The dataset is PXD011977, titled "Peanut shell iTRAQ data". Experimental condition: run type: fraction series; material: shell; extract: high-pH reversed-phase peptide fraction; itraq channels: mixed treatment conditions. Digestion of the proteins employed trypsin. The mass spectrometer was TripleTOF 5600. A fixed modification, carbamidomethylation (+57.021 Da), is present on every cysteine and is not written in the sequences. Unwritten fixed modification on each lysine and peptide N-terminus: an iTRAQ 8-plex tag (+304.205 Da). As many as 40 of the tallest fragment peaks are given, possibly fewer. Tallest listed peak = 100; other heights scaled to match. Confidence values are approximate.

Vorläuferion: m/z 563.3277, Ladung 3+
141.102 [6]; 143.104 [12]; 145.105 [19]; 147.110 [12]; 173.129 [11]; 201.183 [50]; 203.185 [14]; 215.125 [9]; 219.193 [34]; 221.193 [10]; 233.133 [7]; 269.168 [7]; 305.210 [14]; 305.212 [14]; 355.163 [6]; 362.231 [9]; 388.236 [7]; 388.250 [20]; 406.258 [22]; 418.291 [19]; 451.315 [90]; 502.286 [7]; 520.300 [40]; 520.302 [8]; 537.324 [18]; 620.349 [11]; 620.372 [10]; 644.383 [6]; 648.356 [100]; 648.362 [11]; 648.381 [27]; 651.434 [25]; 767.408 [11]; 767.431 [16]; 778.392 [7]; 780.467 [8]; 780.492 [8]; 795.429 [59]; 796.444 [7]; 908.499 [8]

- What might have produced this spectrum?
  TNQFLESLK
P(correct): 0.99
Runners-up: nothing close

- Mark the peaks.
  y(1) 451.315; y(3) 651.434; y(4) 780.467; b(1) 406.258; b(2) 520.302; b(3) 648.362; b(4) 795.429; b(5) 908.499; b(2)-H2O 502.286; b(4)-NH3 778.392; a(3) 620.372; a(4) 767.431; tag ion 305.212

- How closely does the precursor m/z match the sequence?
  Since the calculated m/z is 563.3328, the error works out to -9.1 ppm.